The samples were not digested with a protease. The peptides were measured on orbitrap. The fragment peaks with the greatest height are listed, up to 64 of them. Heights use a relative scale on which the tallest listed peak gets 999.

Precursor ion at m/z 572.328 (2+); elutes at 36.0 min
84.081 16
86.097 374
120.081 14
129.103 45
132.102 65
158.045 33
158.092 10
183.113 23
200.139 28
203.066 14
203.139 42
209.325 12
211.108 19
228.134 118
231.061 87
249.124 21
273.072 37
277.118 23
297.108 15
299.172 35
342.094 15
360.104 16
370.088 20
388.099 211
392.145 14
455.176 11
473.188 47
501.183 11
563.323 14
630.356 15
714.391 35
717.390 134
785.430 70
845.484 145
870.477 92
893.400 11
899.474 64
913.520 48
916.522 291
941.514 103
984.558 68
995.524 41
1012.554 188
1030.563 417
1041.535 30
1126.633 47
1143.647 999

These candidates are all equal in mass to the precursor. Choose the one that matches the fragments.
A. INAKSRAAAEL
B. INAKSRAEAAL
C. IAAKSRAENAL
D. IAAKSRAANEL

INAKSRAEAAL, listed as B.

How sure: confident
Peak assignments: 132.102 [y1] | 203.139 [y2] | 630.356 [y6] | 717.390 [y7] | 845.484 [y8] | 916.522 [y9] | 1030.563 [y10] | 228.134 [b2] | 299.172 [b3] | 870.477 [b8] | 941.514 [b9] | 1012.554 [b10] | 211.108 [b2-NH3] | 995.524 [b10-NH3] | 200.139 [a2] | 913.520 [a9] | 984.558 [a10] | 563.323 [p-H2O 2+] | 1143.647 [p] | 84.081 [imm K-NH3] | 86.097 [imm L/I]